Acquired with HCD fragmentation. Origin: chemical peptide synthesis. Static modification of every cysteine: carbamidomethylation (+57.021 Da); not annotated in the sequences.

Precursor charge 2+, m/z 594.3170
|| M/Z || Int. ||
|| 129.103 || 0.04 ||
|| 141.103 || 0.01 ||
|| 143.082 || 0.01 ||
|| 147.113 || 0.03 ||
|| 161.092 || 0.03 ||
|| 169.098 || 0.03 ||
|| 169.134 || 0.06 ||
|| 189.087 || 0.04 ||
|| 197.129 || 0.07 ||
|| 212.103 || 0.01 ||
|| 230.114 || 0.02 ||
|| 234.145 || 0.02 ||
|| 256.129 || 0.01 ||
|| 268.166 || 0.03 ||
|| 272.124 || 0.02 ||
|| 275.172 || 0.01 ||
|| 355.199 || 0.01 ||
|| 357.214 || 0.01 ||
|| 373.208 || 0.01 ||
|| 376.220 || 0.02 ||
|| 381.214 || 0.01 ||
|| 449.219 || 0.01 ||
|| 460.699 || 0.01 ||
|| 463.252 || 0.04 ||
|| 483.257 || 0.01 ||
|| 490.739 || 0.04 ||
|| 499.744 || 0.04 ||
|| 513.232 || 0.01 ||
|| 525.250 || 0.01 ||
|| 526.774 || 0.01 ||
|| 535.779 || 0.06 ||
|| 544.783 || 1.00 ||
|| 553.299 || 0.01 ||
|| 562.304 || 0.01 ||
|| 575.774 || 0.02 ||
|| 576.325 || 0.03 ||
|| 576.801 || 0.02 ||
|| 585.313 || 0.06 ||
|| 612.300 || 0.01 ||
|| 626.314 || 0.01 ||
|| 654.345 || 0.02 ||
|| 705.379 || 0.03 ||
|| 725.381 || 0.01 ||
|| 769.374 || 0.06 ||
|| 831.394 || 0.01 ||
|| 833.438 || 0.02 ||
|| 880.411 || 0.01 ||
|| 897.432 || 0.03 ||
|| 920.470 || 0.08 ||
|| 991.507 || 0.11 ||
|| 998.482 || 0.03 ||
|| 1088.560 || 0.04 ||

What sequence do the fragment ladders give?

The precursor ion (m/z 594.3170, charge 2+) has a neutral mass of 1186.619 Da.

y series from the C-terminal end, starting value H2O + H+ (19.018):
y1 147.113: +128.095 = K
y2 275.172: +128.059 = Q
y3 376.220: +101.048 = T
y4 463.252: +87.032 = S
y6 705.379: +242.127 = possibly E + L/I, or K + N (order not shown)
y7 833.438: +128.059 = Q
y8 920.470: +87.032 = S
y9 991.507: +71.037 = A
y10 1088.560: +97.053 = P
From the last y ion to the intact peptide (MH+): 99.07 = V

b series read N-terminus first; origin at a proton (1.007):
b2 197.129: +196.122 = possibly P + V (order not shown)
b3 268.166: +71.037 = A
b4 355.199: +87.033 = S
b5 483.257: +128.058 = Q
b6 612.300: +129.043 = E
b7 725.381: +113.081 = L/I

With a calculated mass of 1186.619 Da, VPASQELSTQK is the matched peptide. The mass differences alone cannot distinguish L from I.

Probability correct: 0.99
Peaks accounted for: 129.103 = y1-H2O | 141.103 = int PA-CO | 147.113 = y1 | 169.098 = int PA | 169.134 = a2 | 197.129 = b2 | 212.103 = int TQ-H2O | 230.114 = int TQ | 256.129 = int PAS | 268.166 = b3 | 275.172 = y2 | 355.199 = b4 | 376.220 = y3 | 463.252 = y4 | 483.257 = b5 | 513.232 = int PASQE | 535.779 = y10-H2O++ | 544.783 = y10++ | 585.313 = p-H2O++ | 612.300 = b6 | 626.314 = int PASQEL | 705.379 = y6 | 725.381 = b7 | 833.438 = y7 | 920.470 = y8 | 991.507 = y9 | 1088.560 = y10
Likely also present: TSTQDTTAFSK, 2+, precursor 593.78. Ions: 189.087 = b2 | 234.145 = y2 | 381.214 = y3 | 553.299 = y5 | 654.345 = y6 | 769.374 = y7 | 897.432 = y8 | 998.482 = y9